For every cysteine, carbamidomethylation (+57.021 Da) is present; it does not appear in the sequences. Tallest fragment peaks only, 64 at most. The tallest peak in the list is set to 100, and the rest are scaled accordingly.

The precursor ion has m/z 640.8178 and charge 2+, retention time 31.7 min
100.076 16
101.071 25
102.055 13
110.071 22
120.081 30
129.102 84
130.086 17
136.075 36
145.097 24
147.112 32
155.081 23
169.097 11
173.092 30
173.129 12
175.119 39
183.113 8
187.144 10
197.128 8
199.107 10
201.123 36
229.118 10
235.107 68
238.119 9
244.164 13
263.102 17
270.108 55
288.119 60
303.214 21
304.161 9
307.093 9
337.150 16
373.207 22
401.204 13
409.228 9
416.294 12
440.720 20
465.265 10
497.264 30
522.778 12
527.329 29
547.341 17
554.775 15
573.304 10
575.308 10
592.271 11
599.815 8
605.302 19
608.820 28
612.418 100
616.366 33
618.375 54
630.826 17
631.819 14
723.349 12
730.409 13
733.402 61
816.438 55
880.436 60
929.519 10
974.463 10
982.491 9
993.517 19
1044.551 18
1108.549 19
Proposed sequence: ATDIM(+15.99)DAMLRK
ID confidence: firm, 99%
Theoretical neutral mass: 1279.6264 Da; Precursor mass error: -4.2 ppm; Protein's organism: Homo sapiens; Observed mass: 1279.621 Da; Order taken from the database: none
Interpreted peaks: y1-H2O at 129.10, y6 at 733.40, b3 at 288.12, y7 at 880.44, b3-H2O at 270.11, y7-CH4SO at 816.44, y5 at 618.38, y1 at 147.11, b2 at 173.09, y8²⁺ at 497.26, prec-CH4SO²⁺ at 608.82, a2 at 145.10, b2-H2O at 155.08, a4 at 373.21, y2 at 303.21, y7²⁺ at 440.72, y10²⁺ at 605.30, y8 at 993.52, y9 at 1108.55, y9-CH4SO at 1044.55, y4 at 547.34, y1-NH3 at 130.09, y9²⁺ at 554.78, prec-H2O²⁺ at 631.82, b4 at 401.20, y9-CH4SO²⁺ at 522.78, y3 at 416.29, y8-CH4SO²⁺ at 465.27, y10-CH4SO²⁺ at 573.30, y8-CH4SO at 929.52

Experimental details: The sample was prepared from Homo sapiens. Conditions of this sample: material: ejaculated spermatozoa. Digestion of the proteins employed trypsin. Note that fragmentation was by HCD.